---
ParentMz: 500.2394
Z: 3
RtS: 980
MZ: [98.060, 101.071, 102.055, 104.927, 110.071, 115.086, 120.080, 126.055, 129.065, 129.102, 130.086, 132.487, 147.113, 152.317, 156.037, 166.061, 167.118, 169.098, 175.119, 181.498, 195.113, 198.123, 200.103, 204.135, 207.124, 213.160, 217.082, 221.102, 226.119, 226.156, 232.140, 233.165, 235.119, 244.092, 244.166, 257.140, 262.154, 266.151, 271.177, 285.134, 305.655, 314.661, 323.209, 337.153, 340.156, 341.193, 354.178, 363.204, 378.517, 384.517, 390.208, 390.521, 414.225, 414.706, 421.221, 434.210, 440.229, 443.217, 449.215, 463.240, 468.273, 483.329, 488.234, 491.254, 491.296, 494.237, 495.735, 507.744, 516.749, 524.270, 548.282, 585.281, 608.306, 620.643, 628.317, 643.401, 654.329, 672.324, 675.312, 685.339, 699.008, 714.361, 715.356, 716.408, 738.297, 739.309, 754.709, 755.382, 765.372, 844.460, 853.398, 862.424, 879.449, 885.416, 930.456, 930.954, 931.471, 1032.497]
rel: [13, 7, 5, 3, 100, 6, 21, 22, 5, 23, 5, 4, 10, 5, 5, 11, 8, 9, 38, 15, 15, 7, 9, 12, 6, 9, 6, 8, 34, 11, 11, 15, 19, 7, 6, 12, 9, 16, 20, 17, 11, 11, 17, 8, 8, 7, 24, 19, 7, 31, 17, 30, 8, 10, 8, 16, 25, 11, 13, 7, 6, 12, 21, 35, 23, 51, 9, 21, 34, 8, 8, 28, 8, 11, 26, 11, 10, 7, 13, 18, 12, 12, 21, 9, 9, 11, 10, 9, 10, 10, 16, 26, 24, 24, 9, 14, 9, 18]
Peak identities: y(1) at 175.119; y(2) at 262.154; y(3) at 390.208; y(4) at 491.254; y(5) at 628.317; y(5)^2+ at 314.661; y(7)^2+ at 414.706; y(8) at 885.416; y(8)^2+ at 443.217; y(9) at 1032.497; y(9)^2+ at 516.749; y(10)^2+ at 585.281; y(10)^3+ at 390.521; y(12)^2+ at 685.339; b(2) at 217.082; y(5)-H2O^2+ at 305.655; y(8)-H2O^2+ at 434.210; y(9)-H2O^2+ at 507.744; b(4)-H2O at 449.215; b(8)-H2O at 853.398; a(1) at 102.055; parent-H2O^3+ at 494.237; imm Q at 101.071; imm H at 110.071; imm F at 120.080
Candidates, best first:
1) ESIHFGAEHTQSR (99%)
PTMs: none | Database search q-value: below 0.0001 | Organism: Toxoplasma gondii | Precursor neutral mass: 1497.696 Da | Residues whose order the peaks leave open: A7-E8

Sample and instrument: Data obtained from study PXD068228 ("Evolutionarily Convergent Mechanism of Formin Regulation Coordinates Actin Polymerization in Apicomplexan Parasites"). The material is from Toxoplasma gondii ME49. The sample: strain: ME49; extract: in-gel tryptic digest. Peptides were produced with trypsin as the protease. Recorded on Orbitrap Eclipse.